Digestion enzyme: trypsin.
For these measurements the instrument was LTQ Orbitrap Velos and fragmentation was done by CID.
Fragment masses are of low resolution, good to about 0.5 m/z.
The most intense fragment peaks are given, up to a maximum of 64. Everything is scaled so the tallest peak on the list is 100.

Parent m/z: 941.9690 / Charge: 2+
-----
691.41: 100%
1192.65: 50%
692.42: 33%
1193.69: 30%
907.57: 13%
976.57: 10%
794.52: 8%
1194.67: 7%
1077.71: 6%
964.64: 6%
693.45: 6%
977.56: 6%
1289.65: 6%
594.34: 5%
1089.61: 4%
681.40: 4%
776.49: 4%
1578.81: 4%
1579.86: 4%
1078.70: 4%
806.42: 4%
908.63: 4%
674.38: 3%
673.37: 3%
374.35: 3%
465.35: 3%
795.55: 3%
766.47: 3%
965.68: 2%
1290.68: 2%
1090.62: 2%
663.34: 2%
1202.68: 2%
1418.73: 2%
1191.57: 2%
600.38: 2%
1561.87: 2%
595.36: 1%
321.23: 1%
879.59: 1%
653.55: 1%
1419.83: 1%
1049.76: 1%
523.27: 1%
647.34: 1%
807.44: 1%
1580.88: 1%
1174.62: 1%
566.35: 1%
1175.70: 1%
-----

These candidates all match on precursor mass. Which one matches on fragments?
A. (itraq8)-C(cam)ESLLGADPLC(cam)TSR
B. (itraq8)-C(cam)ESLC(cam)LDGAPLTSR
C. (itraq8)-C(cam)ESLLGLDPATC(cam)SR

C, (itraq8)-C(cam)ESLLGLDPATC(cam)SR.

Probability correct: 0.99
Matched peaks:
691.41,y6
1192.65,b8
692.42,y6 isotope
1193.69,b8 isotope
907.57,b5
976.57,y9
794.52,b4
1077.71,b7
964.64,b6
977.56,y9 isotope
1089.61,y10
681.40,b3
776.49,b4-H2O
1078.70,b7 isotope
806.42,y7
908.63,b5 isotope
674.38,y6-NH3
673.37,y6-H2O
465.35,b1
795.55,b4 isotope
766.47,a4
965.68,b6 isotope
1090.62,y10 isotope
663.34,b3-H2O
523.27,y4
807.44,y7 isotope
566.35,a2